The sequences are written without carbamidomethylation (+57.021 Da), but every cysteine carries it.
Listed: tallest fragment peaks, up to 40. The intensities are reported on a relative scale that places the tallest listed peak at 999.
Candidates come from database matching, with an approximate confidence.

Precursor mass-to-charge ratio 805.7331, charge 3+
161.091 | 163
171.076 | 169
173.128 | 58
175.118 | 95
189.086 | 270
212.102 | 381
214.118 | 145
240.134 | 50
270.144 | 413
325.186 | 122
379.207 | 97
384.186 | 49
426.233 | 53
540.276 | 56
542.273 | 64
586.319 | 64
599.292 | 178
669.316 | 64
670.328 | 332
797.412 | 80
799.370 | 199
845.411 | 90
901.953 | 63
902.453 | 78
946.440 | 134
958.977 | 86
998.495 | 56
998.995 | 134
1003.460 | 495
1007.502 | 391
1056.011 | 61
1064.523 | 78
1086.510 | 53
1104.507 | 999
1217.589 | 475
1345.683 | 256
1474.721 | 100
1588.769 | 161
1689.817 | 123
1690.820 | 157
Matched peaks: 175.118 y1 +R, 379.207 y3 +GF, 542.273 y4 +Y, 599.292 y5 +G, 670.328 y6 +A, 799.370 y7 +E, 946.440 y8 +F, 1003.460 y9 +G, 1104.507 y10 +T, 1217.589 y11 +I, 1345.683 y12 +K, 1474.721 y13 +E, 1588.769 y14 +N, 1689.817 y15 +T, 845.411 y15++, 901.953 y16++ +L, 958.977 y17++ +N, 1007.502 y18++ +P, 1064.523 y19++ +N, 189.086 b2 +ST, 998.495 y18-H2O++, 998.995 y18-NH3++, 1056.011 y19-NH3++, 171.076 b2-H2O, 270.144 b3-H2O, 384.186 b4-H2O, 161.091 a2, 212.102 int NP, 214.118 int VN, 325.186 int PNL, 426.233 int PNLT, 540.276 int PNLTN, 669.316 int PNLTNE, 902.453 y16++ 13C, 1690.820 y15 13C
Proposed peptide: STVNPNLTNEKITGFEAGYGFR
Confidence: 0.99
Other possibilities: -
Calculated monoisotopic mass: 2414.1866 Da | Precursor error: -3.8 ppm | Cleavages seen: 19 of 21 | From protein: SusC-like TonB-dependent receptor (Fjoh_0736, A5FLZ8) | Precursor neutral mass: 2414.177 Da | Residues the ladder does not order: S1-T2, G20-F21

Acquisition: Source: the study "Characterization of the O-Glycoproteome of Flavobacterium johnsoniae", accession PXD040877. Species: Flavobacterium johnsoniae UW101. Sample conditions: strain: UW101; extract: SDS-PAGE gel bands, trypsin digest. Proteins were proteolysed with trypsin. Spectra from Orbitrap Fusion Lumos.